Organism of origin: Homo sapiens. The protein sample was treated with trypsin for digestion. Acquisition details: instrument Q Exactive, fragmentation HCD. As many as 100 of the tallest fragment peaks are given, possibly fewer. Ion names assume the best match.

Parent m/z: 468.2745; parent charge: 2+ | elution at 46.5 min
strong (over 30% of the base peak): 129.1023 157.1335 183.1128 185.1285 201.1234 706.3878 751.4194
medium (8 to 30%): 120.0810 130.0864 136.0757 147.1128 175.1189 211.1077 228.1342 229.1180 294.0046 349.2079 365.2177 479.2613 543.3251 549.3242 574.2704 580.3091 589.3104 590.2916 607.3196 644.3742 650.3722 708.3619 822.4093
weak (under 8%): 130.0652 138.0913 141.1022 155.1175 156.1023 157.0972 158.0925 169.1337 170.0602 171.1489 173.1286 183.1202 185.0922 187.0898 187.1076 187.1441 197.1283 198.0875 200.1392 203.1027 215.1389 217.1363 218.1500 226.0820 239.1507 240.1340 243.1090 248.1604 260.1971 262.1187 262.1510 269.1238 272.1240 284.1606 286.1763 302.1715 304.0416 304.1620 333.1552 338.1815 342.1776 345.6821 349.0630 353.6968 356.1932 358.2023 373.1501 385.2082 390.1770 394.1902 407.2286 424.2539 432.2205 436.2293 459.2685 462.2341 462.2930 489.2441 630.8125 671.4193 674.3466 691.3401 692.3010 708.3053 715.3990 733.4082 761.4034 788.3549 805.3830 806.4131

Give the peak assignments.
y1 +K 147.1128; y2 +T 248.1604; y3 +T 349.2079; y4 +L 462.2930; y5 +S 549.3242; y6 +T 650.3722; y7 +T 751.4194; b2 +AI 185.1285; b3 +T 286.1763; y1-H2O 129.1023; y1-NH3 130.0864; y7-H2O 733.4082; a2 157.1335; p-H2O++ 459.2685; int(TSL-H2O) 284.1606; int(TSL) 302.1715

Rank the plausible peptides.
AITTSLTTK
Reliability: 99%

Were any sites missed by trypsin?
Zero.